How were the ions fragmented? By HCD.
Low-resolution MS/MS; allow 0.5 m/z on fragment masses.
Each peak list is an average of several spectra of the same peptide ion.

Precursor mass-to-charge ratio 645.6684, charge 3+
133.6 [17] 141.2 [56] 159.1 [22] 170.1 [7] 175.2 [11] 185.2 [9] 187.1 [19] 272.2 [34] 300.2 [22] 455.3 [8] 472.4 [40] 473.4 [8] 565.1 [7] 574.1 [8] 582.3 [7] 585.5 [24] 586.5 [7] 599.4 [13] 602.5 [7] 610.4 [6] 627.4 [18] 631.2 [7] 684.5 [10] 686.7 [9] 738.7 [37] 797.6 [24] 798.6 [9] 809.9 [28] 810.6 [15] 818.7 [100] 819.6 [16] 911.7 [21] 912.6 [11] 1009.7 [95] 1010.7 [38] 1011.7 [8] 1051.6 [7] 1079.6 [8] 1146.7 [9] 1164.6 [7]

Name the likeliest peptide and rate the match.
LWC[+57.0215]SQNHPDLVLPSLR 0.99

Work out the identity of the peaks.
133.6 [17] [unassigned] 141.2 [56] [unassigned] 159.1 [22] [Imm-W] 170.1 [7] [unassigned] 175.2 [11] [y1] 185.2 [9] [unassigned] 187.1 [19] [unassigned] 272.2 [34] [a2] 300.2 [22] [b2] 455.3 [8] [y4-NH3] 472.4 [40] [y4] 473.4 [8] [y4 isotope] 565.1 [7] [y10-H2O++] 574.1 [8] [y10++] 582.3 [7] [unassigned] 585.5 [24] [y5] 586.5 [7] [y5 isotope] 599.4 [13] [unassigned] 602.5 [7] [unassigned] 610.4 [6] [unassigned] 627.4 [18] [unassigned] 631.2 [7] [y11++] 684.5 [10] [y6] 686.7 [9] [unassigned] 738.7 [37] [y13++] 797.6 [24] [y7] 798.6 [9] [y7 isotope] 809.9 [28] [unassigned] 810.6 [15] [unassigned] 818.7 [100] [y14++] 819.6 [16] [unassigned] 911.7 [21] [y15++] 912.6 [11] [unassigned] 1009.7 [95] [y9] 1010.7 [38] [y9 isotope] 1011.7 [8] [unassigned] 1051.6 [7] [unassigned] 1079.6 [8] [unassigned] 1146.7 [9] [y10] 1164.6 [7] [unassigned]

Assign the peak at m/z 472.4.
The peak at m/z 472.4 is assigned to y4, which represents the last 4 residues (PSLR), charge 1+.

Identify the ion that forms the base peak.
Ion: y14++. m/z: 818.7. Corresponds to the last 14 residues (CSQNHPDLVLPSLR), charge 2+.

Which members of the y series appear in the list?
y1, y4, y5, y6, y7, y9, y10, y11, y13, y14 and y15.

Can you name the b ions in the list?
b2.